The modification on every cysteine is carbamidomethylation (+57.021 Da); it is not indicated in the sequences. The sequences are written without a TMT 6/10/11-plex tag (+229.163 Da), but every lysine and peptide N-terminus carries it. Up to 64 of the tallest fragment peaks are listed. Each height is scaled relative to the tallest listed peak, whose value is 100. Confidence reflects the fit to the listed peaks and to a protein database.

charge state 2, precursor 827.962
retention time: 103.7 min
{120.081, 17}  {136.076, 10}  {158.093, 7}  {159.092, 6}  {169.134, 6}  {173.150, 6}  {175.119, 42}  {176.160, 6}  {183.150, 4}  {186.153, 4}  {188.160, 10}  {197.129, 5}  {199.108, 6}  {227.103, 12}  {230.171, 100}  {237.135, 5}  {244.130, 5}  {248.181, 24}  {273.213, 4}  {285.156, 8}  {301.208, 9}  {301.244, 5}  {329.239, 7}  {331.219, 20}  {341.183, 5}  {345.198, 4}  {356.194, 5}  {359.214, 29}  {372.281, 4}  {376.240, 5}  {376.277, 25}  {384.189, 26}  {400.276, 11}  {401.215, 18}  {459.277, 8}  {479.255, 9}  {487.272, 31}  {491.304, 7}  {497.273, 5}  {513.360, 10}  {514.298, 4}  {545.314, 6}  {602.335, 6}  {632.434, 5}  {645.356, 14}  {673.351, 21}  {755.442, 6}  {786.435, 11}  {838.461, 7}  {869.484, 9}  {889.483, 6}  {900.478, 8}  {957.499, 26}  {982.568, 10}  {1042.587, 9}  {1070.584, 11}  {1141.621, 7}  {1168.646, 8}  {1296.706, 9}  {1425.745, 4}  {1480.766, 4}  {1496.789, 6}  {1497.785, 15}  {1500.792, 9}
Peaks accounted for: 158.093 -> y(1)-NH3, 159.092 -> imm W, 175.119 -> y(1), 199.108 -> internal-PE-CO, 227.103 -> internal-PE, 230.171 -> intact tag, 285.156 -> internal-LNG, 331.219 -> a(1), 356.194 -> internal-NGLA, 359.214 -> b(1), 384.189 -> y(3)-NH3, 401.215 -> y(3), 459.277 -> a(2), 487.272 -> b(2), 497.273 -> y(4)-NH3, 514.298 -> y(4), 645.356 -> a(3), 673.351 -> b(3), 755.442 -> y(7), 786.435 -> b(4), 869.484 -> y(8), 900.478 -> b(5), 957.499 -> b(6), 982.568 -> y(9), 1042.587 -> a(7), 1070.584 -> b(7), 1141.621 -> b(8), 1168.646 -> y(10), 1296.706 -> y(11)
Interpretation: EQWLNGLALPER
Estimated confidence: 0.99
Modified residues: only the fixed ones | Monoisotopic mass: 1653.9041 Da | Explained intensity: 64% | Backbone bonds with an ion: 10 of 11 | Source protein: Spectrin beta chain (Sptbn2, Q68FG2) | Residues: 872-883 | Precursor neutral mass: 1653.909 Da | Order taken from the database: P10-E11

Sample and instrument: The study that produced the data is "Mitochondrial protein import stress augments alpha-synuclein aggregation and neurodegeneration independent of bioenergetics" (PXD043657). Source organism: Mus musculus. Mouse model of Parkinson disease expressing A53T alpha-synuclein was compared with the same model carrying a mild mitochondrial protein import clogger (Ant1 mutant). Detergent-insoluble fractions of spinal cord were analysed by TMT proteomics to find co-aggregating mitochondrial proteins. Sample conditions: material: spinal cord, Triton X-100 insoluble fraction; extract: 0.5% Triton X-100 insoluble fraction. Digestion of the proteins employed trypsin. Measured on Orbitrap Fusion Lumos.